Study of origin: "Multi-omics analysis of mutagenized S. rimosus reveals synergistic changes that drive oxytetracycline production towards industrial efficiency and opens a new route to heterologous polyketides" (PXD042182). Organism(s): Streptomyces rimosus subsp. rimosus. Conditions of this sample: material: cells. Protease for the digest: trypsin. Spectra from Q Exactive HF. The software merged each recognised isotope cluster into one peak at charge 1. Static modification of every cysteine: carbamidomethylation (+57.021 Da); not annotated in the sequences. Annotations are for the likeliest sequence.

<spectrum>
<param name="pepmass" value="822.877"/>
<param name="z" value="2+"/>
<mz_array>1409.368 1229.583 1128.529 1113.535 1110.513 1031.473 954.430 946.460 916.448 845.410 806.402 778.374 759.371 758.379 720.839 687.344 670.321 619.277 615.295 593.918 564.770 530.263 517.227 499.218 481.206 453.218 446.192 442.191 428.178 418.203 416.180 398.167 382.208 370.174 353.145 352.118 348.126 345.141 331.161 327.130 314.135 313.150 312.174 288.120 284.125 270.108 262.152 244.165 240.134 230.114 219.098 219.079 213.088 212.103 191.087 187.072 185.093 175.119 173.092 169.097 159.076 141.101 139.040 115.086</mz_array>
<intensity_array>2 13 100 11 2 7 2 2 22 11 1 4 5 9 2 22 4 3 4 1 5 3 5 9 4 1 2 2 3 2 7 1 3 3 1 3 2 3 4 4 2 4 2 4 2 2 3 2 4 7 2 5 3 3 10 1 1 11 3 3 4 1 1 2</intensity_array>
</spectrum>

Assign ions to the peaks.
y1	175.119
y4	418.203
y7	687.344
y8	758.379
y9	845.410
y10	916.448
y11	1031.473
y12	1128.529
y12^2+	564.770
y13	1229.583
y13^2+	615.295
b2	187.072
b3	288.120
b4	345.141
b5	416.180
b6	517.227
y7-NH3	670.321
y12-H2O	1110.513
y16-H2O^2+	720.839
b3-H2O	270.108
b4-H2O	327.130
b5-H2O	398.167
b6-H2O	499.218
a2	159.076
int(AP-CO)	141.101
int(AP)	169.097
int(AT)	173.092
int(PD-CO)	185.093
int(TGA-H2O)	212.103
int(PD)	213.088
int(TGA)	230.114
int(APA)	240.134
int(PDA)	284.125
int(TPD)	314.135
int(TGAT)	331.161
int(PDASA)	442.191

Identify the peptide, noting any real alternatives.
1. ADTGATPDASAPATGADR: 99%

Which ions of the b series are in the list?
b2, b3, b4, b5 and b6.

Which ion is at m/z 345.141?
m/z 345.141 is labelled b4, which refers to the first 4 residues (ADTG), charge 1+.

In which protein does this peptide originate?
Glycerol-3-phosphate regulon repressor (glpR4, A0ABY3Z333), residues 2 to 19.

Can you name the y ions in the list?
y1, y4, y7, y8, y9, y10, y11, y12 and y13.